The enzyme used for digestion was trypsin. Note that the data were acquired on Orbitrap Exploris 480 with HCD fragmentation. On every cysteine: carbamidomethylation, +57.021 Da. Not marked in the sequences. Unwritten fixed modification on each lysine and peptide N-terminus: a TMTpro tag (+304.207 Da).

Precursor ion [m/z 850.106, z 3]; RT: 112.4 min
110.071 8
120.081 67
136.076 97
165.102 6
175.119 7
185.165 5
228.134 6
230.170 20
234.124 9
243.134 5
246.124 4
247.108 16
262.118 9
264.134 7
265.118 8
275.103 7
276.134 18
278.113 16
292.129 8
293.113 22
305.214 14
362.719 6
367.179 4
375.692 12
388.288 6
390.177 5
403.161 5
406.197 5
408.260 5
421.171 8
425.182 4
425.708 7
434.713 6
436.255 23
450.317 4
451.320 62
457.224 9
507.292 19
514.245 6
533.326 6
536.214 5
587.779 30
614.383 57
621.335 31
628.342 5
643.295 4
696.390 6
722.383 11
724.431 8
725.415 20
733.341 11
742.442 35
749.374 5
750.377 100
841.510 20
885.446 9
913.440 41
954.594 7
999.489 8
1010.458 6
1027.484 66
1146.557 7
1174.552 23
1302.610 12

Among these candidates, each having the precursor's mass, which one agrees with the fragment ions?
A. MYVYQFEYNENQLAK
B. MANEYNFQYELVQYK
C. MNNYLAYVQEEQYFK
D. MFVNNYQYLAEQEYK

Candidate B, MANEYNFQYELVQYK. How many b and y ions does each candidate match? 2 for A, 13 for B, 2 for C and 3 for D.

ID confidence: 99%
Peaks accounted for: 750.377 -> b4, 136.076 -> Imm-Y, 120.081 -> Imm-F, 1027.484 -> b6, 451.320 -> y1, 614.383 -> y2, 913.440 -> b5, 742.442 -> y3, 621.335 -> b3, 436.255 -> b1, 1174.552 -> b7, 293.113 -> int EY, 725.415 -> y3-NH3, 841.510 -> y4, 507.292 -> b2, 276.134 -> int FQ, 278.113 -> int YN, 305.214 -> tag ion, 1302.610 -> b8, 722.383 -> a4, 234.124 -> int NF-CO, 262.118 -> int NF, 885.446 -> a5, 724.431 -> y3-H2O, 999.489 -> a6, 421.171 -> int QYE, 265.118 -> int EY-CO, 292.129 -> int QY, 1146.557 -> a7, 275.103 -> int EY-H2O, 954.594 -> y5, 264.134 -> int QY-CO, 228.134 -> int VQ, 1010.458 -> b6-NH3, 406.197 -> int YEL, 390.177 -> int NFQ, 408.260 -> a1, 403.161 -> int QYE-H2O, 243.134 -> int EL, 425.182 -> int YNF